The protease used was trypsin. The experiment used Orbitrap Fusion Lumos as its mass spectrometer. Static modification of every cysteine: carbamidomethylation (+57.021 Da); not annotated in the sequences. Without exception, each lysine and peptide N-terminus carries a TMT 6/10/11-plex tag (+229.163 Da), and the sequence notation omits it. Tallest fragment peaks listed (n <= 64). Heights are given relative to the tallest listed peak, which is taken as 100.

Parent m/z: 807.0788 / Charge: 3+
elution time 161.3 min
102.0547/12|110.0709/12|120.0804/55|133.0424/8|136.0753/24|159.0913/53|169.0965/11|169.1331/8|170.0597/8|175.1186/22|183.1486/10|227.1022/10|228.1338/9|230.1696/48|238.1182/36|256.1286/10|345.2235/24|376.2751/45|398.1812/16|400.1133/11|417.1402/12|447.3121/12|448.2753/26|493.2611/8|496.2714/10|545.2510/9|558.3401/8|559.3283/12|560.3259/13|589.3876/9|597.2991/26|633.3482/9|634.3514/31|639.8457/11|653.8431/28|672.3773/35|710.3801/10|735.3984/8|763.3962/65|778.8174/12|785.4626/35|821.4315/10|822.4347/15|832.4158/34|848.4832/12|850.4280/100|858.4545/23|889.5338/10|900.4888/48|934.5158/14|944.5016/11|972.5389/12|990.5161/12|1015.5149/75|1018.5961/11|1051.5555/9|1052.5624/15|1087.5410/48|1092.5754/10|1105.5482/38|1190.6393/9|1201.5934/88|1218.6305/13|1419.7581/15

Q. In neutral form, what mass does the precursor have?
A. 2418.215 Da, calculated as (m/z − 1.00728) × 3.

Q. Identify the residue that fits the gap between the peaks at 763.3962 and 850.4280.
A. For a gap of 87.0318, the match is serine (S), with residue mass 87.0320.

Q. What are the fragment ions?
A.
850.43: b(5)+
1201.59: y(10)+
1015.51: y(9)+
763.40: b(4)+
120.08: Imm-F
159.09: Imm-W
230.17: whole tag
900.49: y(8)+
1087.54: b(8)-H2O+
1105.55: b(8)+
238.12: int. SPA-H2O
785.46: y(7)+
672.38: y(6)+
832.42: b(5)-H2O+
634.35: b(3)+
448.28: b(2)+
345.22: y(3)+
175.12: y(1)+
822.43: a(5)+
1218.63: b(9)+
102.05: Imm-E
417.14: int. WDD
169.10: int. PA
256.13: int. SPA
228.13: int. IN
1190.64: a(9)+
735.40: a(4)+
558.34: y(5)+

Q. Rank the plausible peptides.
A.
1) AFWESPASIWDDINNVGLR, very high

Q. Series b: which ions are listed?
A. b2, b3, b4, b5, b8 and b9.

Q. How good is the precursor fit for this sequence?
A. The calculated value is m/z 807.0796, and the resulting error is -1.0 ppm.

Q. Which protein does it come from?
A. Dehydrogenase/reductase 1 (DHRS1, A0ABI8A5J3), residues 107 to 125.